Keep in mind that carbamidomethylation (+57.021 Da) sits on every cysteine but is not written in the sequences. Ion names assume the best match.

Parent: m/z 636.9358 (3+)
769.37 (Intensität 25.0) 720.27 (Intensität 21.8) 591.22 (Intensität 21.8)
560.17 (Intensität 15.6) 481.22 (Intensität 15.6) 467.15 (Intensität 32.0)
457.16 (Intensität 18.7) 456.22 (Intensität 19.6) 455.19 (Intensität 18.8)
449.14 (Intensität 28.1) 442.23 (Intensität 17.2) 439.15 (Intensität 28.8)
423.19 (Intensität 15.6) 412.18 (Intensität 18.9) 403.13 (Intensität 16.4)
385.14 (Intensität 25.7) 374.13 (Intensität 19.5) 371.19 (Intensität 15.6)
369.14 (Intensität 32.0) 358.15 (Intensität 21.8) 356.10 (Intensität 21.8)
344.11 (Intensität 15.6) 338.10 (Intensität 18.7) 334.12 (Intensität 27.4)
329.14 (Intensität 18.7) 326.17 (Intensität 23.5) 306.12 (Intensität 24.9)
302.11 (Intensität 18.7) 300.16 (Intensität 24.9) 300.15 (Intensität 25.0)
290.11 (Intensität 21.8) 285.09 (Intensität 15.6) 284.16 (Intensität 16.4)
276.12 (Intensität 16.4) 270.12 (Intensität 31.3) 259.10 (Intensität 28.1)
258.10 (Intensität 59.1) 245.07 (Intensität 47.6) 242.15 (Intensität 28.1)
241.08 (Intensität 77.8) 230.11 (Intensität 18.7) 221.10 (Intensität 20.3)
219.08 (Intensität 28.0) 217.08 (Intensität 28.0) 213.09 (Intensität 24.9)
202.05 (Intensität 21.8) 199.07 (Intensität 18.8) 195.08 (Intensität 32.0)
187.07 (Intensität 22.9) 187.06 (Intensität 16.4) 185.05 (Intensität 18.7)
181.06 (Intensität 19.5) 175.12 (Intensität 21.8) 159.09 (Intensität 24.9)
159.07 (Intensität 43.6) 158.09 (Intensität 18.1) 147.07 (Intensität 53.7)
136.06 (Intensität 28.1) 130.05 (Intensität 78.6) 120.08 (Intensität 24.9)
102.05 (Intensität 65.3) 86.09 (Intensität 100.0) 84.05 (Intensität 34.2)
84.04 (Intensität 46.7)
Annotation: 130.05 (y(1)-NH3+) | 147.07 (y(1)+) | 159.09 (immonium W) | 187.07 (b(2)+) | 258.10 (y(2)-H2O+) | 276.12 (y(2)+) | 300.16 (b(3)+) | 371.19 (b(4)+) | 442.23 (b(5)+)
Putative IDs: {"DAIAAM[Oxidation]WDELQEEDEQ": "fairly high, 90%"}
Theoretical neutral mass: 1907.7731 Da
Precursor error: +6.5 ppm
Bond coverage: 6 of 15

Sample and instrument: The sample derives from Klebsiella pneumoniae. Phosphoproteomics of bacteria using a phosphopeptide enrichment protocol designed to identify over 1000 phosphopeptides from a single bacterial sample, used to define serine/threonine phosphorylation motifs. Conditions of this sample: extract: phosphopeptide enrichment. The proteins underwent trypsin digestion. Recorded on TripleTOF 5600.